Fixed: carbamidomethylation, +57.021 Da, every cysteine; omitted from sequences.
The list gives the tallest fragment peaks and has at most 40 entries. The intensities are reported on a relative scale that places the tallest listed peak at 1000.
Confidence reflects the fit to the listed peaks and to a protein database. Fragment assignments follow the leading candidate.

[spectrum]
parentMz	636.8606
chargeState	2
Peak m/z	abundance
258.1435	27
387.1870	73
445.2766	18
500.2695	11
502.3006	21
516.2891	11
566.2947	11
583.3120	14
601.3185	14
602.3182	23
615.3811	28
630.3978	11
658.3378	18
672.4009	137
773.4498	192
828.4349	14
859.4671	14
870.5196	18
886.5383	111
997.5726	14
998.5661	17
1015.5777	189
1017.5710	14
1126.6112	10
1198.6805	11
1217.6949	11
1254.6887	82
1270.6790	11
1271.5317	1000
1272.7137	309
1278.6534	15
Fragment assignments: 445.2766 y_4 | 502.3006 y_5 +G | 615.3811 y_6 +L | 672.4009 y_7 +G | 773.4498 y_8 +T | 886.5383 y_9 +L | 1015.5777 y_10 +E | 258.1435 b_2 +GK[Lactyl] | 387.1870 b_3 +E | 500.2695 b_4 +L | 601.3185 b_5 +T | 658.3378 b_6 +G | 828.4349 b_8 +LG | 1126.6112 b_11 +NAL | 997.5726 y_10-H2O | 1198.6805 y_11-NH3 | 583.3120 b_5-H2O | 1272.7137 prec
Suggested sequence: GK[Lactyl]ELTGLGNALK
Assignment confidence: 90%
Chemical formula: C55H97N15O19
Theoretical neutral mass: 1271.7085 Da
Share of listed intensity explained: 50%
Backbone bonds with an ion: 8 of 11
Protein match: Very long-chain specific acyl-CoA dehydrogenase, mitochondrial (Acadvl, P50544)
Location: 482-493
Taxon: Mus musculus
Residues whose order the peaks leave open: G1-K2, N9-L11

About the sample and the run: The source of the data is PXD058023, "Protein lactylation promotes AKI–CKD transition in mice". Sample organism: Mus musculus. The sample: material: kidney. Enzyme used for proteolysis: trypsin. The spectra were recorded on timsTOF Pro. Charge deconvolution was applied to those fragments whose charge was readable.